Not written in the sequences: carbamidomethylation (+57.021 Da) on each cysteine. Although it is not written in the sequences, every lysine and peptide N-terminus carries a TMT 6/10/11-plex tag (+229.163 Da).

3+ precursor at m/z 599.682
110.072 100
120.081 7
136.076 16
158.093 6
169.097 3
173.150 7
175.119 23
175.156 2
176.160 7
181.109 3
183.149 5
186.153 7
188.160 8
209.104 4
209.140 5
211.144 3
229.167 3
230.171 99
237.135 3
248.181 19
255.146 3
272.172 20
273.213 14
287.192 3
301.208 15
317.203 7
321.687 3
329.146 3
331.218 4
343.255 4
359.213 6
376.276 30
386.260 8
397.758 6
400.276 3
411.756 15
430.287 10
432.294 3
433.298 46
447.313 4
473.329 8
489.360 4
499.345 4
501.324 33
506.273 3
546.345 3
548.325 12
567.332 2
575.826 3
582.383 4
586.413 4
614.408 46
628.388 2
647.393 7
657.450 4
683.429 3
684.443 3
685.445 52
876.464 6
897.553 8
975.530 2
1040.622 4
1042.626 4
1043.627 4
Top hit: SLALAHVNDVDGK [99%]
Modified residues: only the fixed ones | Elemental formula: C73[13C]8H135N19[15N]2O24 | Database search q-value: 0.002 | Measured neutral mass: 1796.024 Da | Cleavage: one end was not made by the enzyme | Order not fixed by the main ion series: N8-D9
Fragment matches: 110.072 immonium H | 230.171 cleaved tag | 685.445 b_5 | 614.408 b_4 | 433.298 y_2 | 501.324 b_3 | 376.276 y_1 | 411.756 b_6²⁺ | 548.325 y_3 | 430.287 b_2 | 473.329 a_3 | 317.203 b_1 | 647.393 y_4 | 876.464 y_6 | 209.140 internal-HV-CO | 586.413 a_4 | 657.450 a_5 | 209.104 internal-AH | 575.826 b_9²⁺ | 181.109 internal-AH-CO | 237.135 internal-HV | 329.146 internal-VND | 975.530 y_7

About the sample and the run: Sampled organism(s): Emiliania huxleyi. Cells sonicated in SDS buffer, FASP/on-filter tryptic digest, TMT labelling, C18 desalting; nanoLC (EASY-nLC 1000, C18, 4 h gradient) on Q Exactive HF. Protein cleavage by trypsin. Spectra from Q Exactive HF, fragmentation method HCD.